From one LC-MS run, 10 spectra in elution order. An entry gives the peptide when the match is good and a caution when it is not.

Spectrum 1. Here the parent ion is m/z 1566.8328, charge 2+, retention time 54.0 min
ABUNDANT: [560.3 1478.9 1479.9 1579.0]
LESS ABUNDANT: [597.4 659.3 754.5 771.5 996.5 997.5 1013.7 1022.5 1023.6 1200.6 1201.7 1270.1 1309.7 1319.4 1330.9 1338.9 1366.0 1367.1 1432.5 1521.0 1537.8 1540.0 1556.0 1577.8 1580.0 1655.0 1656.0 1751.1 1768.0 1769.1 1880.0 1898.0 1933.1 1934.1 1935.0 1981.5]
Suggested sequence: (+57.02)-LVLNVGYSHPVEIVPEEGIEIEVPSQTK, 25%; else LVLNVGYSH(+57.02)PVEIVPEEGIEIEVPSQTK, 10%
Positional isomers that this scan does not fully resolve.
Ion assignments, taking the likeliest candidate:
y5 560.3
y6 659.3
y7-NH3 771.5
b9-H2O 1022.5
y11 1200.6
y24-H2O²⁺ 1309.7
y26²⁺ 1432.5
b13 1478.9
y14 1556.0
b14 1577.8
y15 1655.0
y16-NH3 1751.1
y16 1768.0
y16 iso1 1769.1
y17-NH3 1880.0
b17 1933.1
b17 iso1 1934.1

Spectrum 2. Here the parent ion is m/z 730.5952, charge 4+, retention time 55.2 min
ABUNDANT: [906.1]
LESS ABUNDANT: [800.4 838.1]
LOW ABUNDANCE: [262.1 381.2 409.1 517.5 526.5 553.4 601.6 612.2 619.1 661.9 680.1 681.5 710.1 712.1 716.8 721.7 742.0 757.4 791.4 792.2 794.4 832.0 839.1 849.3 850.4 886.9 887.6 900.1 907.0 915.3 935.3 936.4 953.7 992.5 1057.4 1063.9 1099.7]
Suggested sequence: GFGFIEREN(+0.98)GDDVFVHFSAIQSDGFK, 95%
Monoisotopic mass: 2918.3511 Da
Ion assignments:
y7 794.4
y21³⁺ 800.4
y22³⁺ 838.1
y15²⁺ 849.3
y23³⁺ 886.9
y24³⁺ or y16²⁺ 906.1
y18²⁺ 992.5

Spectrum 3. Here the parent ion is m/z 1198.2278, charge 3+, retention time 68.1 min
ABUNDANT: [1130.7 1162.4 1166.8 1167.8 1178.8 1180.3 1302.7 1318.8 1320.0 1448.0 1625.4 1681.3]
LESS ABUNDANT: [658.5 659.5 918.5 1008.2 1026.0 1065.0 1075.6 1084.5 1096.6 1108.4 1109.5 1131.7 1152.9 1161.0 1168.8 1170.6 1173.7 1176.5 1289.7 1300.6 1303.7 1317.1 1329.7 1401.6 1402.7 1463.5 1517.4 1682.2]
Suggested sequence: M(+15.99)SDLLQDVNQQLDQTAN(+0.98)TLESTDQDIAN(+0.98)QIRG, 10%; else M(+15.99)SDLLQDVNQQLDQTAN(+0.98)TLESTDQ(+0.98)DIANQIRG, 5%; else M(+15.99)SDLLQDVNQQLDQTAN(+0.98)TLESTDQDIANQ(+0.98)IRG, 5%; else M(+15.99)SDLLQDVNQQLDQ(+0.98)TANTLESTDQDIAN(+0.98)QIRG, 5%
Positional isomers that this scan does not fully resolve.
Ion assignments, taking the likeliest candidate:
y6 659.5
b8 918.5
b18-H2O²⁺ 1008.2
y20²⁺ 1096.6
y10 1130.7
y10 iso1 1131.7
b23²⁺ 1289.7
y12-H2O 1300.6
y12 1318.8
y12 iso1 1320.0
b12 1401.6
b12 iso1 1402.7
y13 1448.0
b30²⁺ 1681.3

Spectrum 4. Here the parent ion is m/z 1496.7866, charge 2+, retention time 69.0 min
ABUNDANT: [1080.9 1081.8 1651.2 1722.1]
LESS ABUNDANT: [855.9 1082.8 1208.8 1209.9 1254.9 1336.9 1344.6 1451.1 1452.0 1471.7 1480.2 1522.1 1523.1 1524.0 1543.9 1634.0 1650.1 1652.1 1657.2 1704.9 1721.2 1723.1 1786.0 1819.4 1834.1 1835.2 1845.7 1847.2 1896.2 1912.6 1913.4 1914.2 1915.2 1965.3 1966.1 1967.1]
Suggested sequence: NNILSQASQAMLAQAN(+0.98)QQPQNVLQLLR, 35%; else NNILSQASQAMLAQ(+0.98)ANQQPQNVLQLLR, 30%; else NN(+0.98)ILSQASQAMLAQANQQPQNVLQLLR, 5%
Positional isomers that this scan does not fully resolve.
Ion assignments, taking the likeliest candidate:
y7 855.9
y9 1080.9
y9 iso1 1081.8
y10 1208.8
b12-NH3 1254.9
y11 1336.9
y12 1452.0
y14-NH3 1634.0
y14 1651.2
y14 iso1 1652.1
y15 1722.1
y15 iso1 1723.1
y16 1835.2
b18-NH3 1896.2

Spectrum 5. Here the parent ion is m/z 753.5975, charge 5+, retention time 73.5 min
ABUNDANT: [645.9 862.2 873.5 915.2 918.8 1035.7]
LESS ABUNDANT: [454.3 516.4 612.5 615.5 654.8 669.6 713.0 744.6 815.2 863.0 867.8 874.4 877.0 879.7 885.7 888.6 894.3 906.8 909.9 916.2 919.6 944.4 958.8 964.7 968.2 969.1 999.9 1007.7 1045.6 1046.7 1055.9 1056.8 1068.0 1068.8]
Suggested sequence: LN(+0.98)GGAMRVPTPNVSLVDLVAELNQEVTAEEVNAALK picked at isotope +1, 80%
Ion assignments:
y5 516.4
y6 615.5
b13²⁺ 654.8
y7 744.6
y15²⁺ 815.2
b17²⁺ 862.2
y8 873.5
y8 iso1 874.4
y16²⁺ or b9-H2O 879.7
y17²⁺ 915.2
b18²⁺ 918.8
y9 944.4
y18²⁺ 964.7
b19²⁺ 968.2
y10 1045.6

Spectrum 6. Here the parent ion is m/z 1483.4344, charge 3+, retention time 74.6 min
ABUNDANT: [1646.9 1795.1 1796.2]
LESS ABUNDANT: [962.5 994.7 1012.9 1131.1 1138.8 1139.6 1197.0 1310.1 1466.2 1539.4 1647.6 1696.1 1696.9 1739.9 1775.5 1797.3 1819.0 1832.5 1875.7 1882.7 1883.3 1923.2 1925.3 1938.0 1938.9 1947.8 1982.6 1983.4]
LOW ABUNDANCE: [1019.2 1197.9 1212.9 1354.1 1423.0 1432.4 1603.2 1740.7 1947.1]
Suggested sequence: PETIDQTNASVSQSQQDLIDQLLKPEVQ(+0.98)ESLTVLVDQLPK, 50%; else PETIDQTNASVSQSQQDLIDQ(+0.98)LLKPEVQESLTVLVDQLPK, 30%
Positional isomers that this scan does not fully resolve.
Ion assignments, taking the likeliest candidate:
y17²⁺ 962.5
y18²⁺ 1019.2
y21²⁺ 1197.0
y11 1212.9
y23²⁺ 1310.1
y27²⁺ 1539.4
y29²⁺ 1646.9
y31²⁺ 1739.9
y32²⁺ 1775.5
b33²⁺ 1819.0
y33²⁺ 1832.5
b34²⁺ 1875.7
y34²⁺ 1883.3
b35²⁺ 1925.3
y35-H2O²⁺ 1938.0
y35²⁺ 1947.1
b36²⁺ 1982.6

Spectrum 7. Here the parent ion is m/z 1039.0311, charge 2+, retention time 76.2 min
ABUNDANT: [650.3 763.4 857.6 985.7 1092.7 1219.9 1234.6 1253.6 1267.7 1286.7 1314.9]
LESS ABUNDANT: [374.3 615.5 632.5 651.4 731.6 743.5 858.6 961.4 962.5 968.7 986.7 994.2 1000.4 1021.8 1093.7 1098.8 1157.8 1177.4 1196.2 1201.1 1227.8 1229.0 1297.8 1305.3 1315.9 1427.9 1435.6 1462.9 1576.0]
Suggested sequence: EGAEQIISEIQNQLQNLK, carrying a sodium ion in place of a proton (+21.982 Da) at an undetermined site, 90%
Ion assignments:
y3 374.3
y5 615.5
b6-H2O 632.5
b6 650.3
b6 iso1 651.4
y6 743.5
b7 763.4
y7 857.6
y7 iso1 858.6
y8-NH3 968.7
y8 985.7
y8 iso1 986.7
b10 1092.7
b10 iso1 1093.7
y9 1098.8
y10 1227.8
y10 iso1 1229.0
y11-NH3 1297.8
y11 1314.9
y11 iso1 1315.9
y12 1427.9
b13 1462.9
b14 1576.0

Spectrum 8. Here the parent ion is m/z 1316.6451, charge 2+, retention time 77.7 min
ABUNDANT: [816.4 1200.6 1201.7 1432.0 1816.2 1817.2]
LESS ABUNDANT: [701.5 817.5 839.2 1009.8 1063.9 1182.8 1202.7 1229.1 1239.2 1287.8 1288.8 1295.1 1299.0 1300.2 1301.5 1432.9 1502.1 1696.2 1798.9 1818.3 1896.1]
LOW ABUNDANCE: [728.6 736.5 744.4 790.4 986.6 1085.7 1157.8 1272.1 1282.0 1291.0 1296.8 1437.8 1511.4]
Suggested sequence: none found

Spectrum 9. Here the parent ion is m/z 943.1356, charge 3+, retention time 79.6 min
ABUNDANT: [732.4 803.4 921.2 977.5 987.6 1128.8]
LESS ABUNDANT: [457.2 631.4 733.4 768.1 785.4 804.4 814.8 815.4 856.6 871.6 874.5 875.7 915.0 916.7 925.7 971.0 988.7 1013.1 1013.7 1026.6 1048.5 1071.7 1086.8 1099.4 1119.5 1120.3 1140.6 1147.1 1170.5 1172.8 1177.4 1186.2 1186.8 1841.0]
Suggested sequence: EEVVDPEDIDMLQDLVLAATNE(+57.02)ALK, 35%
Ion assignments:
b4 457.2
y5 631.4
y6 732.4
y6 iso1 733.4
y7-H2O 785.4
y7 803.4
y7 iso1 804.4
b14²⁺ 814.8
y8-H2O 856.6
b15²⁺ 871.6
y8 874.5
y8 iso1 875.7
b16²⁺ 921.2
b17²⁺ 977.5
y9 987.6
y9 iso1 988.7
b18²⁺ 1013.1
b9 1026.6
b19²⁺ 1048.5
y10 1086.8
b20²⁺ 1099.4
y20-H2O²⁺ 1119.5
y20²⁺ 1128.8
b21-H2O²⁺ 1147.1
y21²⁺ 1186.2
b16 1841.0

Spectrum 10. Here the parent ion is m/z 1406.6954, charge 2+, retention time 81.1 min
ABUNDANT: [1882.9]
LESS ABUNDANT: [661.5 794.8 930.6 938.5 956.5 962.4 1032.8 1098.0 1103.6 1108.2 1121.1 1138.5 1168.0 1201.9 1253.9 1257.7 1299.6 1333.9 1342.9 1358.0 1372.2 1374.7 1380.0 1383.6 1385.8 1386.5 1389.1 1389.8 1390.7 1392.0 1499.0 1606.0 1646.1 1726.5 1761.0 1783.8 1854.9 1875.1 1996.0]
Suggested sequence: (+26.02)-EEVVDPEDIDM(+15.99)LQDLVLAATNEALK, 35%
Ion assignments:
y9 930.6
y20²⁺ 1108.2
y12 1257.7
y13 1385.8
y14 1499.0
y15 1646.1
y16 1761.0
b15 1783.8
b16 1882.9
b17 1996.0

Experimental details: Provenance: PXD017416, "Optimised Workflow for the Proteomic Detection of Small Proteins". The material is from Bacillus subtilis subsp. subtilis str. 168. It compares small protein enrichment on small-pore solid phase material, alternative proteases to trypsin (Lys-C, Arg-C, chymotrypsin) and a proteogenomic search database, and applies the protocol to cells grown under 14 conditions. Sample details: strain: 168 trp+; material: cells (intracellular proteins); extract: Lys-C digest; method: LTQ Orbitrap Elite, CID. Proteolytic enzyme: trypsin. How were the ions fragmented? By CID. Fragment tolerance: 0.5 m/z.